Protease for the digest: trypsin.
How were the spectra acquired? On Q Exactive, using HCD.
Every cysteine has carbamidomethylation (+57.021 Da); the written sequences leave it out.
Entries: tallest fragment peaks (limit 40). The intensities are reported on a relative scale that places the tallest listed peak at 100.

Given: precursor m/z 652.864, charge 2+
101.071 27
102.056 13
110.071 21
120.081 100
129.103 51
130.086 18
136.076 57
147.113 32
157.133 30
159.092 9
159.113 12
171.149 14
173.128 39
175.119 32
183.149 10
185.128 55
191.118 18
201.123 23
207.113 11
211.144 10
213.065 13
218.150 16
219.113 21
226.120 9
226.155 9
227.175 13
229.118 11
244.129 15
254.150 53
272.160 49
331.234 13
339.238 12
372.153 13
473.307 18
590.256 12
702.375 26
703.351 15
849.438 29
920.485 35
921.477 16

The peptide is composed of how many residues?
Residue count: 14.

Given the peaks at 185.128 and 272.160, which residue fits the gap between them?
gap=87.032; residue=serine (S); residue mass=87.032

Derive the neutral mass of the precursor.
A neutral mass of 1303.713 Da follows from (m/z − 1.00728) × 2.

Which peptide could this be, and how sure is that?
LASLAFGGDAALAK
Confidence: firm, 99%

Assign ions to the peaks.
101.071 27 ?
102.056 13 ?
110.071 21 ?
120.081 100 immonium F
129.103 51 y1-18
130.086 18 y1-17
136.076 57 ?
147.113 32 y1
157.133 30 a2
159.092 9 ?
159.113 12 ?
171.149 14 ?
173.128 39 ?
175.119 32 ?
183.149 10 ?
185.128 55 b2
191.118 18 internal-AF-28
201.123 23 y2-17
207.113 11 ?
211.144 10 ?
213.065 13 ?
218.150 16 y2
219.113 21 internal-AF
226.120 9 ?
226.155 9 ?
227.175 13 ?
229.118 11 ?
244.129 15 ?
254.150 53 b3-18
272.160 49 b3
331.234 13 y3
339.238 12 ?
372.153 13 ?
473.307 18 y5
590.256 12 ?
702.375 26 y8
703.351 15 ?
849.438 29 y9
920.485 35 y10
921.477 16 ?

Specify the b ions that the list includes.
b2 and b3.

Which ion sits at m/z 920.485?
m/z 920.485 is identified as y10, representing the last 10 residues (AFGGDAALAK), charge 1+.